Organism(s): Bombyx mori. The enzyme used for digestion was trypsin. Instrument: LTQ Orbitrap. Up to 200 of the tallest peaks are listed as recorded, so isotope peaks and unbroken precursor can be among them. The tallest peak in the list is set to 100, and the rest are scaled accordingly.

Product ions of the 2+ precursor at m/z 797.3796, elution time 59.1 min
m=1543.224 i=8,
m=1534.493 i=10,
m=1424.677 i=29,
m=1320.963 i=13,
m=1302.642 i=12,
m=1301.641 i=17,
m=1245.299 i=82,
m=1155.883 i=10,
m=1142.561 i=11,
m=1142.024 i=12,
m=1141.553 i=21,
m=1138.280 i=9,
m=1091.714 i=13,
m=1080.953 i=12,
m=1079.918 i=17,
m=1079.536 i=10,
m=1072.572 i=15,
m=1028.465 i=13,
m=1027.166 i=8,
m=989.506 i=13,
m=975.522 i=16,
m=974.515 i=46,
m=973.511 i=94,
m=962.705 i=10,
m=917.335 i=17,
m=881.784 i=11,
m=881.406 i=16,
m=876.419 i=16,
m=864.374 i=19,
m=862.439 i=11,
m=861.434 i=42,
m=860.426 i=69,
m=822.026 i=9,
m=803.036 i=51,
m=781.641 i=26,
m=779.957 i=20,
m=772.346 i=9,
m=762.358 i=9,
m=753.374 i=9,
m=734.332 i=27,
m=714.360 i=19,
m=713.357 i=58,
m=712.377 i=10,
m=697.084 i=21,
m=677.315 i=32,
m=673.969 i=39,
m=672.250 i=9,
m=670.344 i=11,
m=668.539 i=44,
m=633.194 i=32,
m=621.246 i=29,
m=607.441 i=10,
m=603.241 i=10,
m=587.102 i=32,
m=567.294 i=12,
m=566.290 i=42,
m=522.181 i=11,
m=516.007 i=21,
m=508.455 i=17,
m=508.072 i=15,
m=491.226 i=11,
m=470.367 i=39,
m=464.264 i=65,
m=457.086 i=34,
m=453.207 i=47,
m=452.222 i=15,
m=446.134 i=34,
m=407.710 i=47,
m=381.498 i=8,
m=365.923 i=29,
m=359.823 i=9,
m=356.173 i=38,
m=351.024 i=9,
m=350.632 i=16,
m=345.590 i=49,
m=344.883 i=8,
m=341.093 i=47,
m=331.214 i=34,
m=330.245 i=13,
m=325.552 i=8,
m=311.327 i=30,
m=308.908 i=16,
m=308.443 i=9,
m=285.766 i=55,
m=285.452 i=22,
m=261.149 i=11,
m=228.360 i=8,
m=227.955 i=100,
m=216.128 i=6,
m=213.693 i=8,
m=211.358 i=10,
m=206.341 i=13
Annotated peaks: 453.207 [y3], 566.290 [y4], 713.357 [y5], 860.426 [y6], 973.511 [y7], 1072.572 [y8], 1301.641 [y10], 522.181 [b4], 621.246 [b5], 734.332 [b6], 881.406 [b7], 1028.465 [b8], 1141.553 [b9], 603.241 [b5-H2O], 864.374 [b7-NH3], 567.294 [y4 13C], 714.360 [y5 13C], 861.434 [y6 13C], 862.439 [y6 13C2], 974.515 [y7 13C], 975.522 [y7 13C2], 1142.561 [b9 13C], 1302.642 [y10 13C]
Proposed sequence: YENDVLFFIYN[+0.9840]R, fairly confident
Mods: deamidation on N11
Elemental formula: C76H104N16O22
Calculated mass: 1592.7511 Da
Intensity explained: 30%
Bond coverage: 7 of 11
Measured neutral mass: 1592.745 Da
Order not fixed by the main ion series: Y1-E2, N3-D4, Y10-R12